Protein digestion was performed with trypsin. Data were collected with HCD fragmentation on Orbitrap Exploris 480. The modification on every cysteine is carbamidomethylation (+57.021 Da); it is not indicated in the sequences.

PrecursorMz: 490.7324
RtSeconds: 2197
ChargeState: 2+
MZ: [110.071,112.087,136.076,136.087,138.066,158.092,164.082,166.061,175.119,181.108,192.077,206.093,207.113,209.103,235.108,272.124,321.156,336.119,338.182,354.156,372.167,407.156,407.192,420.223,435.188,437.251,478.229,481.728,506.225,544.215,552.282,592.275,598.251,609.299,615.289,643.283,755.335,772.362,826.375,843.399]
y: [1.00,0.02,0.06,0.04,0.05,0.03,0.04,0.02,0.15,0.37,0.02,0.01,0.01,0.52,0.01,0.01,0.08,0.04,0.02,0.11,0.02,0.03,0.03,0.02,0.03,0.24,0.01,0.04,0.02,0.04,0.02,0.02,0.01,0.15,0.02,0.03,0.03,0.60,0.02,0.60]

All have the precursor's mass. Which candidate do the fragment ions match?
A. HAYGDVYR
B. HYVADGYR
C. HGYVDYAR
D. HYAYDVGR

(A)
b and y ion matches: 11 for A, 4 for B, 2 for C and 4 for D.

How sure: near certain
Fragment annotation:
- 110.071: H immonium
- 112.087: R-NH3 immonium
- 136.076: Y immonium
- 158.092: y1-NH3
- 175.119: y1
- 181.108: a2
- 206.093: b4-H2O++
- 207.113: int(AY-CO)
- 209.103: b2
- 235.108: int(AY)
- 272.124: int(GDV)
- 321.156: y2-NH3
- 336.119: int(YGD)
- 338.182: y2
- 354.156: b3-H2O
- 372.167: b3
- 407.156: int(AYGD)
- 420.223: y3-NH3
- 435.188: int(YGDV)
- 437.251: y3
- 481.728: parent-H2O++
- 544.215: b5
- 552.282: y4
- 592.275: y5-NH3
- 609.299: y5
- 615.289: a6
- 643.283: b6
- 755.335: y6-NH3
- 772.362: y6
- 826.375: y7-NH3
- 843.399: y7